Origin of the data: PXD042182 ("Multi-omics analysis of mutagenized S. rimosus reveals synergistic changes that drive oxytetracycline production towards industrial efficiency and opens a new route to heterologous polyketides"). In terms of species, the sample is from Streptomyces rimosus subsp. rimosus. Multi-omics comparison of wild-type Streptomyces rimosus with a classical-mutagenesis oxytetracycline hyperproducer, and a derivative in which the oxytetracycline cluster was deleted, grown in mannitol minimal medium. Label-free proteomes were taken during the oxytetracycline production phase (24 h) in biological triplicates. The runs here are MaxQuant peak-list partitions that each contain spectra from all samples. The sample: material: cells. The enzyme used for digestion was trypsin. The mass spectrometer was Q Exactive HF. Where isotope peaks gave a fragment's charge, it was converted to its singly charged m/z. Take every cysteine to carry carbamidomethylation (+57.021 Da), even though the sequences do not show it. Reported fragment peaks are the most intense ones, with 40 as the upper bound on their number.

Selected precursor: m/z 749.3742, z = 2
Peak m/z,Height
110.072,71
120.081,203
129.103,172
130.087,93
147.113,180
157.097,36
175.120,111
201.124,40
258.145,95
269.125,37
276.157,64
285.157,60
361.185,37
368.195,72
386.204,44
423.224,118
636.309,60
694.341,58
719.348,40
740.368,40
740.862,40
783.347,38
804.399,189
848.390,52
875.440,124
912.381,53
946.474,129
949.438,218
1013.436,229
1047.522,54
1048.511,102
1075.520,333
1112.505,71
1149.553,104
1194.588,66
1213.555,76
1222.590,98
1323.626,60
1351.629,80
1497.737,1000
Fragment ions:
m/z 1497.74: precursor
m/z 1075.52: b10
m/z 120.08: F immonium
m/z 804.40: b7
m/z 147.11: y1
m/z 129.10: y1-H2O
m/z 946.47: b9
m/z 875.44: b8
m/z 423.22: y3
m/z 1222.59: b11
m/z 258.15: y2-H2O
m/z 130.09: y1-NH3
m/z 1351.63: b12
m/z 1194.59: a11
m/z 276.16: y2
m/z 285.16: internal-VQG
m/z 1323.63: y12-H2O
m/z 694.34: y6
m/z 1047.52: a10
m/z 386.20: internal-TVQG
m/z 740.86: precursor-NH3^2
m/z 740.37: precursor-H2O^2
m/z 201.12: internal-TV
Suggested sequence: RFTVQGDAAEFEK, 0.90
Modified residues: none
Monoisotopic mass: 1496.7260 Da
Matched intensity: 70%
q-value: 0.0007
Termini: one end was not made by the enzyme